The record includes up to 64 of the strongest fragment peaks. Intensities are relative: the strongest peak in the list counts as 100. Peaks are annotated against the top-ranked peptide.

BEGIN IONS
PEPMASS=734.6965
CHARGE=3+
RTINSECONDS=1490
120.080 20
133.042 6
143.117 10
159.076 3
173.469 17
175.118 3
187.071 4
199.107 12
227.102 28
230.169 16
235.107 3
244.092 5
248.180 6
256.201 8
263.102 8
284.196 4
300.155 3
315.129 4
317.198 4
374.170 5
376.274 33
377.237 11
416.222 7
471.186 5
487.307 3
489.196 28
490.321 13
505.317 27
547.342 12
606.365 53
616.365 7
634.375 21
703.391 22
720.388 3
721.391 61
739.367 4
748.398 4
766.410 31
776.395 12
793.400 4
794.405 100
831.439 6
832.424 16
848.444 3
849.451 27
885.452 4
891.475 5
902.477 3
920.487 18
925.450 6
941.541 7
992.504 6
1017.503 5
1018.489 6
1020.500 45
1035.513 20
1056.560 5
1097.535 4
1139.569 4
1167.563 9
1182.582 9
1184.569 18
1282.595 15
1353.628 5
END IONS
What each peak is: imm F 120.080, imm C(cam) 133.042, internal DA-28 159.076, internal DA 187.071, internal PE-28 199.107, internal PE 227.102, tag ion 230.169, internal FD-28 235.107, internal QD 244.092, internal FD 263.102, internal DAQ 315.129, internal PEF 374.170, y1 376.274, b1 377.237, y5-18^2+ 416.222, y2-18 487.307, internal PEFD 489.196, b2 490.321, y2 505.317, b3 547.342, y3 606.365, b4-18 616.365, b4 634.375, y4 721.391, a5 766.410, b5-18 776.395, b5 794.405, y5-18 831.439, y5-17 832.424, y5 849.451, y6-18 902.477, y6 920.487, a7 992.504, y7-18 1017.503, y7-17 1018.489, b7 1020.500, y7 1035.513, a8 1139.569, b8 1167.563, y8 1182.582, b9 1282.595, b10 1353.628
Top hit: [+229.1629]-FIGSC[+57.0215]PEFDAQDTEK[+229.1629], very strong
Molecular formula: C91[13C]8H150N20[15N]2O32S
Mass error: -1.8 ppm
Intensity explained: 83%
Bond coverage: 13 of 14
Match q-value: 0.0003
Protein match: Succinate-semialdehyde dehydrogenase (CTHT_0073510, G0SHV5)
Taxon: Chaetomium thermophilum
Measured neutral mass: 2201.068 Da
Order not shown by the fragments: P6-E7

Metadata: Sample from Thermochaetoides thermophila. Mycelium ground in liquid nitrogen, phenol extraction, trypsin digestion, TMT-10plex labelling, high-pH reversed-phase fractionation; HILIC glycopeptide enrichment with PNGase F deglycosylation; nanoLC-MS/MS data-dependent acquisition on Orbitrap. The sample: strain: CGMCC 3.17990; material: mycelium; medium: CCM medium; time: 3 days growth; temperature: 30, 50 and 55 °C mixed in one TMT set; fraction: 7. For digestion, trypsin was used. Spectra were acquired by HCD fragmentation; the instrument was Q Exactive Plus.